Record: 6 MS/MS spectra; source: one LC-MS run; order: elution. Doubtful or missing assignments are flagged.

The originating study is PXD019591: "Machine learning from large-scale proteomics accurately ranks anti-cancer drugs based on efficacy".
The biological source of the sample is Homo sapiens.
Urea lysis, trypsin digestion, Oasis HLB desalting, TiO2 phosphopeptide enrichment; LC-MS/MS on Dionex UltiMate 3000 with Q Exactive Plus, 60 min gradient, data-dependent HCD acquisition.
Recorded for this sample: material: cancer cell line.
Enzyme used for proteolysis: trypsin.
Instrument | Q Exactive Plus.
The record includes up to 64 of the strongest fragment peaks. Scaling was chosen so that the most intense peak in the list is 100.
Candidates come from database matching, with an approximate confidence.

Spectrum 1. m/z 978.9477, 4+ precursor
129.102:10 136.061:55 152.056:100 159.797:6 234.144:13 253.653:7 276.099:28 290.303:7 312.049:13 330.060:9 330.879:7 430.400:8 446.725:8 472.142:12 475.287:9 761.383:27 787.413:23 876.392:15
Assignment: NNKKPYVSLAQQMAPPS(ph)PSNSTPNSSSGSN(deam)GNDQLSK
P(correct): 40%
Explained peaks: y1-H2O 129.102; y2 234.144; y4 475.287; y7 761.383; b14++ 787.413; y8 876.392

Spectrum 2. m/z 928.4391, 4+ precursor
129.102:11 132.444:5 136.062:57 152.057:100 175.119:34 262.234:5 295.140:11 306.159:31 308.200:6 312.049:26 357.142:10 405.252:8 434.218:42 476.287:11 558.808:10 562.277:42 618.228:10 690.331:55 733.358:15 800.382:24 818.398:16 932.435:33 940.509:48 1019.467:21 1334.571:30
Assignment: ISQS(ph)APVKQPPPLAPQSPQGGVMGGSNSNQQQQMR picked at isotope +1
P(correct): 15%
Lower-ranked matches: IS(ph)QSAPVKQPPPLAPQSPQGGVMGGSNSNQQQQMR picked at isotope +1 (confidence 15%); IS(ph)QSAPVKQ(deam)PPPLAPQSPQGGVMGGSNSNQQQQMR (confidence 15%); ISQSAPVKQPPPLAPQS(ph)PQGGVMGGSNSNQQQQMR picked at isotope +1 (confidence 15%)
Explained peaks for the leading candidate: y1 175.119; y2 306.159; PPPL internal 405.252; y3 434.218; PPPLA internal 476.287; y4 562.277; y5 690.331; y6 818.398; y7 932.435; y8 1019.467; y12 1334.571

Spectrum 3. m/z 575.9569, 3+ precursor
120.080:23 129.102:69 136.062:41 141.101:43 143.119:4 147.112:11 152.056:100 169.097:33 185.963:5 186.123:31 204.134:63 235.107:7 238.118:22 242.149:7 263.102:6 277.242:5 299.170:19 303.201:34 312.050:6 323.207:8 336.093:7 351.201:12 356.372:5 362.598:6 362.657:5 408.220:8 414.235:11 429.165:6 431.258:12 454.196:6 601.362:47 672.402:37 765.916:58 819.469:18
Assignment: PAS(ph)LGTGKDFAGIQVGK
P(correct): 95%
Modified residues: phosphorylation on S3; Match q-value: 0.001; Protein's organism: Homo sapiens
Explained peaks: F immonium 120.080; y1-H2O 129.102; a2 141.101; y1 147.112; b2 169.097; y2-H2O 186.123; y2 204.134; DF-CO internal 235.107; b3-H3PO4 238.118; IQ internal 242.149; DF internal 263.102; GIQ internal 299.170; y3 303.201; b3 336.093; b4-H3PO4 351.201; b5-H3PO4 408.220; y4-NH3 414.235; y4 431.258; b9++ 454.196; y6 601.362; y7 672.402; y16-H3PO4++ 765.916; y8 819.469

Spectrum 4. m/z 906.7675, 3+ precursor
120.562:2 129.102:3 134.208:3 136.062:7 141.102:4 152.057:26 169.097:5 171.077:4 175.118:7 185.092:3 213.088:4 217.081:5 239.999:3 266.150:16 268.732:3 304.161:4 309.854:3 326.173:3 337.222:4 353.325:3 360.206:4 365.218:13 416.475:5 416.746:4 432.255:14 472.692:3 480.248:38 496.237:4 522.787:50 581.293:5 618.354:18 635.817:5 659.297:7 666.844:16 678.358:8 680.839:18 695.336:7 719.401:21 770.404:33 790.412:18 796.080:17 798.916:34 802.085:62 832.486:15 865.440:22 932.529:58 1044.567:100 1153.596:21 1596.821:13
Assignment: TDPPAVNGASLGPSIS(ph)EPDLTSVKER picked at isotope +1
P(correct): 80%
Lower-ranked matches: TDPPAVNGASLGPS(ph)ISEPDLTSVKER picked at isotope +1 (confidence 15%)
These differ only in where the modification sits.
Protein's organism: Homo sapiens
Explained peaks for the leading candidate: PA-CO internal 141.102; PA internal 169.097; y1 175.118; PS internal 185.092; DP internal 213.088; b2 217.081; PPA internal 266.150; y2 304.161; PDL internal 326.173; y6++ 360.206; PPAV internal 365.218; y7++ 416.746; y3 432.255; y9++ 522.787; b6 581.293; y5 618.354; y12-H3PO4++ 678.358; b7 695.336; y6 719.401; y14-H3PO4++ 770.404; y15-H3PO4++ 798.916; y7 832.486; y9 1044.567; y23-H3PO4++ 1153.596; y15-H3PO4 1596.821

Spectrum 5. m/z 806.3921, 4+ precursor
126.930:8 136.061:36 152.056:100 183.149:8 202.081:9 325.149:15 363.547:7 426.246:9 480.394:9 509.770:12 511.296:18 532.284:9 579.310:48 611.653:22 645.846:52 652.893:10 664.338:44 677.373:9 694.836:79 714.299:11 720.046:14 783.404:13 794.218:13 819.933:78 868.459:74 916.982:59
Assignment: AGSNEDPILAPSGT(ph)PPPTIPPDETFGGRVPR
P(correct): 25%
Lower-ranked matches: AGS(ph)NEDPILAPSGTPPPTIPPDETFGGRVPR (confidence 20%); AGSNEDPILAPS(ph)GTPPPTIPPDETFGGRVPR (confidence 15%)
These differ only in where the modification sits.
Explained peaks for the leading candidate: SN internal 202.081; y9++ 509.770; y16+++ 579.310; y17+++ 611.653; y12++ 664.338; y15++ 819.933; y16++ 868.459; y17++ 916.982

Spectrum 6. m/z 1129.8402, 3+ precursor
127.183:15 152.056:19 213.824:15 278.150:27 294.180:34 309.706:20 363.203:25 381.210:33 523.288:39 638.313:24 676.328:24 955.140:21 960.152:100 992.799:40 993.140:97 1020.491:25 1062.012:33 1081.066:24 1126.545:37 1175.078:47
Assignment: TQT(ph)PPVS(ph)PAPQPTEERLPSSPVYEDAASFK picked at isotope +1
P(correct): 25%
Lower-ranked matches: T(ph)QT(ph)PPVSPAPQ(deam)PTEERLPSSPVYEDAASFK (confidence 15%); T(ph)QTPPVS(ph)PAPQPTEERLPSSPVYEDAASFK picked at isotope +1 (confidence 5%); T(ph)QT(ph)PPVSPAPQPTEERLPSSPVYEDAASFK picked at isotope +1 (confidence 5%)
Explained peaks for the leading candidate: y2 294.180; y3-H2O 363.203; y3 381.210; y5 523.288; y6 638.313; y27+++ 992.799; y27+++ isotope 993.140; y19++ 1062.012; y10 1126.545